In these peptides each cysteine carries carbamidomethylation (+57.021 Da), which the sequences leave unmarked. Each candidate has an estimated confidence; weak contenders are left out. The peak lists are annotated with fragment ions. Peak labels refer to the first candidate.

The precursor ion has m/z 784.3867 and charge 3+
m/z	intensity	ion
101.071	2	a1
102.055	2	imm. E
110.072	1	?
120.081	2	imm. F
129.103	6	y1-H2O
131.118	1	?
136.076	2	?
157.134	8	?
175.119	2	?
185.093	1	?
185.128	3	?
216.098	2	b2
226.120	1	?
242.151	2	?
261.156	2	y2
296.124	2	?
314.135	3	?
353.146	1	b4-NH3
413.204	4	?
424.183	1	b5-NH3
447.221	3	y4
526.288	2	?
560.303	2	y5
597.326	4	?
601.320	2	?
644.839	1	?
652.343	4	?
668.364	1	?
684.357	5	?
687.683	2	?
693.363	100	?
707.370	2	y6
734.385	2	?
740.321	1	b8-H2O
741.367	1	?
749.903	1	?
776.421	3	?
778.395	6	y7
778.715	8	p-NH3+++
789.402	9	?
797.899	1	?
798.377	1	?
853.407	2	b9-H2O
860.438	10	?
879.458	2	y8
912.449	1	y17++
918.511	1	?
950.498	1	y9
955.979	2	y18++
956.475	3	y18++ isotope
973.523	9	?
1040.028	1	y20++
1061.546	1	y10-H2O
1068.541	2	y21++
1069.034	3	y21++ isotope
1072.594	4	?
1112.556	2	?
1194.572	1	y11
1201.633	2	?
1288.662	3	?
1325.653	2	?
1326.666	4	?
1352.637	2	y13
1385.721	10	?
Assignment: QSGPASTEIKSADEATAFIGENK
Assignment confidence: 99%
Mods: none; Cleavages seen: 13 of 22

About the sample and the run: Sample details: material: tempeh; extract: SDS lysate, S-Trap tryptic peptides. The digesting enzyme was trypsin. Fragmentation was carried out by HCD, with Orbitrap Exploris 480 as the instrument.